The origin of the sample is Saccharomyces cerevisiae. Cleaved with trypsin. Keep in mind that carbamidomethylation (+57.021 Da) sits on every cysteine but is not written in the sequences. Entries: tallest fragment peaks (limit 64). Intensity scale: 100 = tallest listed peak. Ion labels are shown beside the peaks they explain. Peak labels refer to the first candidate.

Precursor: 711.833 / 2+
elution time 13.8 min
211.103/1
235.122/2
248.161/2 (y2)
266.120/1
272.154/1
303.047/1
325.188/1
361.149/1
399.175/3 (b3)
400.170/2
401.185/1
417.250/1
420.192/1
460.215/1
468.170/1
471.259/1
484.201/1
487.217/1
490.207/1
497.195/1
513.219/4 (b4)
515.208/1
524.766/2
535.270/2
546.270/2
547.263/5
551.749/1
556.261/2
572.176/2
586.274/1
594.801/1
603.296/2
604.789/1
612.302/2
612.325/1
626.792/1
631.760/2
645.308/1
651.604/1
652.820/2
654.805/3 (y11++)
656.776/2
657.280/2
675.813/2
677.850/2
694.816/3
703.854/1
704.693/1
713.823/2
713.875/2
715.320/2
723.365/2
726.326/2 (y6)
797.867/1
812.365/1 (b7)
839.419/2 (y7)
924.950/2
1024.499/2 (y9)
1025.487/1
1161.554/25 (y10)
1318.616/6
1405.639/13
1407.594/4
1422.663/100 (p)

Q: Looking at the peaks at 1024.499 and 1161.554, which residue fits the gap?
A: The gap comes to 137.055. The residue that fits is histidine (H), residue mass 137.059.

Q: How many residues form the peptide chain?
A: Residue count: 12.

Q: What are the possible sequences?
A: NFHNAIDEFSTK
Probability: 0.99

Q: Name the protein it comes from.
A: Phospholipid-transporting ATPase DNF2 (DNF2, Q12675), residues 178 to 189.